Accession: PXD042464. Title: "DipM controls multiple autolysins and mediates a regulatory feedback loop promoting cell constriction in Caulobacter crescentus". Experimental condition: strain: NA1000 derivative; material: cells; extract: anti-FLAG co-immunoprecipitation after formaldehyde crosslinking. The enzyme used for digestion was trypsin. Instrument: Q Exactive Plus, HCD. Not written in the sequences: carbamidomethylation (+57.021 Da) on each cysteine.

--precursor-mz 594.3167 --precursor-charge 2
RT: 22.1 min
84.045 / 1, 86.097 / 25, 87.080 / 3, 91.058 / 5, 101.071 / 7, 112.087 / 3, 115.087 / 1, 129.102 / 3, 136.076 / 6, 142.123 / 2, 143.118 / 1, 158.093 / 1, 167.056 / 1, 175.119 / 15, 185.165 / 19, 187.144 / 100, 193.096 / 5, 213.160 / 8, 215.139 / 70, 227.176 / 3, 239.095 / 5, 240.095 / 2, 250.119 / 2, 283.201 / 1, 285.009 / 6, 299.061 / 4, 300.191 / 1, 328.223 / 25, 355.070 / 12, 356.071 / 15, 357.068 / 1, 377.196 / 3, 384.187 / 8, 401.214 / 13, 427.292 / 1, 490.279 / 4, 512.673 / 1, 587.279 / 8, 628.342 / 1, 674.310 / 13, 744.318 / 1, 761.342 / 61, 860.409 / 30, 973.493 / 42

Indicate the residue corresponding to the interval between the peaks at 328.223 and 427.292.
The interval measures 99.069 and matches valine (V), residue mass 99.068.

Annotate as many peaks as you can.
- 187.14: a(2)
- 215.14: b(2)
- 761.34: y(7)
- 973.49: y(9)
- 860.41: y(8)
- 328.22: b(3)
- 86.10: imm(L/I)
- 185.17: internal-LV-CO
- 175.12: y(1)
- 401.21: y(3)
- 674.31: y(6)
- 384.19: y(3)-NH3
- 587.28: y(5)
- 213.16: internal-LV
- 112.09: imm(R-NH3)
- 227.18: internal-IL
- 427.29: b(4)
- 300.19: internal-LVS
- 744.32: y(7)-NH3
- 84.05: imm(E-H2O)
- 158.09: y(1)-NH3

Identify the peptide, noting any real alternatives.
1. TILVSSGEPER (very high)